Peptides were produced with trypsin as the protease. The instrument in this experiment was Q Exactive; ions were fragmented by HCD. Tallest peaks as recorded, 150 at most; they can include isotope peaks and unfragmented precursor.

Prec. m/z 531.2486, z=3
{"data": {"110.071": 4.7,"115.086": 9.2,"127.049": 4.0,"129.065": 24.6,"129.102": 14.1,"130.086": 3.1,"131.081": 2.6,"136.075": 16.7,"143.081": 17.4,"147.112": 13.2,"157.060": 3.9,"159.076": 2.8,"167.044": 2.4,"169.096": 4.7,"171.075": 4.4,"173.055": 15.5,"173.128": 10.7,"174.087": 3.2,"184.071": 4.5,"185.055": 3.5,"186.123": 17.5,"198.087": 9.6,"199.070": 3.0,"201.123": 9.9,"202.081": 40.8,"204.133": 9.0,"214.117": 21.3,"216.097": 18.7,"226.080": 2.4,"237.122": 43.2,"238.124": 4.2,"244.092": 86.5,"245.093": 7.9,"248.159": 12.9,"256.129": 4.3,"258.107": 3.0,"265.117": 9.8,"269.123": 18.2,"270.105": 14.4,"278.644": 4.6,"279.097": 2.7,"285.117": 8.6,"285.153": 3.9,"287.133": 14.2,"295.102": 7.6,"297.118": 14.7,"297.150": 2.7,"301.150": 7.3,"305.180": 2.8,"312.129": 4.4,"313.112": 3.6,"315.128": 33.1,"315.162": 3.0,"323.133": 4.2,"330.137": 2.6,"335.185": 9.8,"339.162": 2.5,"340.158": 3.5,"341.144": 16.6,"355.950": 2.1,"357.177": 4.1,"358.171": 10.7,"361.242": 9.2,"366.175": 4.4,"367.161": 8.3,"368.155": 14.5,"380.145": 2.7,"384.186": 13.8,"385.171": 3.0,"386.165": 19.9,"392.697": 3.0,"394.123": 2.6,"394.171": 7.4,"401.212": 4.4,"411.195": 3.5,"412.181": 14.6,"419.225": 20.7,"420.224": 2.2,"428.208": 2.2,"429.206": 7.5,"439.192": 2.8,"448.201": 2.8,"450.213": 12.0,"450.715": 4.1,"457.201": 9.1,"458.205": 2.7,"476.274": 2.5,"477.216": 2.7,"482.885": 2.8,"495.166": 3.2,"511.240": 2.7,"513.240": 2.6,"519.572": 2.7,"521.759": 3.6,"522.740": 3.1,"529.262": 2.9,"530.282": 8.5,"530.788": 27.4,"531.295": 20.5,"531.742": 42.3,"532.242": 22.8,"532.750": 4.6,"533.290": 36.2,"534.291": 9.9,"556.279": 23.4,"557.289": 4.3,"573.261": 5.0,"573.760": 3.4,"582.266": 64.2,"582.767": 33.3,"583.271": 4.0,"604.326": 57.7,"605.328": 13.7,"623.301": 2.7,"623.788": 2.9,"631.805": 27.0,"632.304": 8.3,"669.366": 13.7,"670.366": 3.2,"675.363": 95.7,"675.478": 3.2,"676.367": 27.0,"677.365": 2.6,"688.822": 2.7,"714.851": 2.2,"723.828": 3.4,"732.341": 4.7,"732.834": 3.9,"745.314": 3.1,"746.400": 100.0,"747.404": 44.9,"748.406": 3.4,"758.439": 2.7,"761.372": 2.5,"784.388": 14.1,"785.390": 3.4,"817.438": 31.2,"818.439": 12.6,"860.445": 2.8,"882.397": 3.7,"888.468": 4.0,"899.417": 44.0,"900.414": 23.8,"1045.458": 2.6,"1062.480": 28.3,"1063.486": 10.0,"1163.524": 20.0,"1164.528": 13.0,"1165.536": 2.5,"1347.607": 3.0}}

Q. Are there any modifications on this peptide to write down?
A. The answer is no.

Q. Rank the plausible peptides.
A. GASNVTYDDIHNTGK
Confidence: confident, 99%

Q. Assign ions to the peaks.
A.
147.112  y1
204.133  y2
305.180  y3
419.225  y4
556.279  y5
278.644  y5++
669.366  y6
335.185  y6++
784.388  y7
392.697  y7++
899.417  y8
450.213  y8++
1062.480  y9
1163.524  y10
582.266  y10++
631.805  y11++
688.822  y12++
732.341  y13++
129.065  b2
216.097  b3
330.137  b4
429.206  b5
129.102  y1-H2O
130.086  y1-NH3
186.123  y2-H2O
401.212  y4-H2O
384.186  y7-NH3++
882.397  y8-NH3
1045.458  y9-NH3
522.740  y9-H2O++
573.261  y10-H2O++
723.828  y13-NH3++
198.087  b3-H2O
312.129  b4-H2O
313.112  b4-NH3
411.195  b5-H2O
412.181  b5-NH3
301.150  internal SNV
315.162  internal NVT
366.175  internal DIH
380.145  internal TYD
394.123  internal YDD
495.166  internal TYDD
110.071  H immonium
136.075  Y immonium
420.224  y4 13C
450.715  y8++ 13C
573.760  y10-H2O++ 13C
582.767  y10++ 13C
583.271  y10++ 13C2
632.304  y11++ 13C
670.366  y6 13C
785.390  y7 13C
900.414  y8 13C
1063.486  y9 13C
1164.528  y10 13C
1165.536  y10 13C2
Probably co-isolated: GDAAAAAGDLTK (2+, m/z 530.77): b2 173.055, b3 244.092, y2 248.159, b4 315.128, y3 361.242, b5 386.165, b6 457.201, y5 533.290, y6 604.326, y7 675.363, y8 746.400, y9 817.438, y10 888.468